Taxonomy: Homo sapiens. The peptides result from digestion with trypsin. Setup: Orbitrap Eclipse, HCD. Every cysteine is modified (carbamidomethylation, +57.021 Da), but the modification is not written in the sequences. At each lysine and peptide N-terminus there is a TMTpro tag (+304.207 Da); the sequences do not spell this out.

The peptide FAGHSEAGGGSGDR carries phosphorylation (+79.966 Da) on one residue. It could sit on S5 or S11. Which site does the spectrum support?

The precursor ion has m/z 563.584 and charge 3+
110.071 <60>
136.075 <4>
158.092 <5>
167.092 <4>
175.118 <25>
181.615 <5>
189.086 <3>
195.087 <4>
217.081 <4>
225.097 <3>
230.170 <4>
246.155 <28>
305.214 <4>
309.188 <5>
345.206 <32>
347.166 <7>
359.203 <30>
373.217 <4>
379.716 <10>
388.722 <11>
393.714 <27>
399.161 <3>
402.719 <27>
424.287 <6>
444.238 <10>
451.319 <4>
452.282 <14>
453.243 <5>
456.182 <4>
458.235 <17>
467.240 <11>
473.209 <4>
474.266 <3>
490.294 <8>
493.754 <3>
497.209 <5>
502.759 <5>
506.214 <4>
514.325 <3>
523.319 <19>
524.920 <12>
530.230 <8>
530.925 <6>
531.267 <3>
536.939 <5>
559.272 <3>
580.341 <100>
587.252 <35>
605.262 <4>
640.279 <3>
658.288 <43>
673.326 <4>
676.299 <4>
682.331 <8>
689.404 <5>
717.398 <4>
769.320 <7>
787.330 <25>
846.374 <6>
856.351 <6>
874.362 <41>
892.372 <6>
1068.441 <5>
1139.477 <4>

A fit to b5++ at 402.719, b6++ at 467.240 and b7++ at 502.759 is obtained with S11 and not with S5. The site turns out to be S11: FAGHSEAGGGS[+79.9663]GDR.

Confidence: 99%
Annotated peaks:
110.07 → imm(H)
158.09 → y1-NH3+
167.09 → internal GH-CO
175.12 → y1+
189.09 → internal SE-CO
195.09 → internal GH
217.08 → internal SE
225.10 → internal HS
305.21 → whole tag
347.17 → y3+
359.20 → b4++
393.71 → b5-H2O++
402.72 → b5++
424.29 → a1+
452.28 → b1+
458.24 → b6-H2O++
467.24 → b6++
473.21 → y5-H3PO4+
493.75 → b7-H2O++
502.76 → b7++
506.21 → y11-H3PO4++
523.32 → b2+
530.23 → y6-H3PO4+
530.93 → p-H3PO4+++
531.27 → b8++
580.34 → b3+
587.25 → y7-H3PO4+
658.29 → y8-H3PO4+
689.40 → a4+
717.40 → b4+
787.33 → y9-H3PO4+
874.36 → y10-H3PO4+
1068.44 → y12-H3PO4+
1139.48 → y13-H3PO4+